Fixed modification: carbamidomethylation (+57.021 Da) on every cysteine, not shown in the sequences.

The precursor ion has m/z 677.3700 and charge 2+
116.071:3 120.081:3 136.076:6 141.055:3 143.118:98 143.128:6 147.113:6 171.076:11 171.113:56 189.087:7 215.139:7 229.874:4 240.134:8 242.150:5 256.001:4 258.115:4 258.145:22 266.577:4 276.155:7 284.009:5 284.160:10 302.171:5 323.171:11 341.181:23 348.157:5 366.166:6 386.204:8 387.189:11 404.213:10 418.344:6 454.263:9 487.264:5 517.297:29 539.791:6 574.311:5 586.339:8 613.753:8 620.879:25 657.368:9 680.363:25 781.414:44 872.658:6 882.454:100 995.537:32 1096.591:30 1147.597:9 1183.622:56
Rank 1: AVSTLTTYLQEK, 99%
Theoretical neutral mass: 1352.7187 Da; Share of listed intensity explained: 83%; Source protein: V-type proton ATPase subunit S1 (ATP6AP1, Q15904); Position in protein: 140-151; Species: Homo sapiens; Order not fixed by the main ion series: A1-V2
Identified fragments:
ion	m/z
y1	147.113
y2	276.155
y3	404.213
y4	517.297
y5	680.363
y6	781.414
y7	882.454
y8	995.537
y9	1096.591
y10	1183.622
b2	171.113
b3	258.145
y3-H2O	386.204
y3-NH3	387.189
y9-H2O^2+	539.791
b3-H2O	240.134
b4-H2O	341.181
b5-H2O	454.263
a2	143.118
int. ST-H2O	171.076
int. ST	189.087
int. TL	215.139
int. LQ	242.150
int. STL-H2O	284.160
int. STL	302.171
int. TTY-H2O	348.157
int. TTY	366.166
Imm-Y	136.076

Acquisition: The sample was taken from Homo sapiens. Note that fragmentation was by HCD.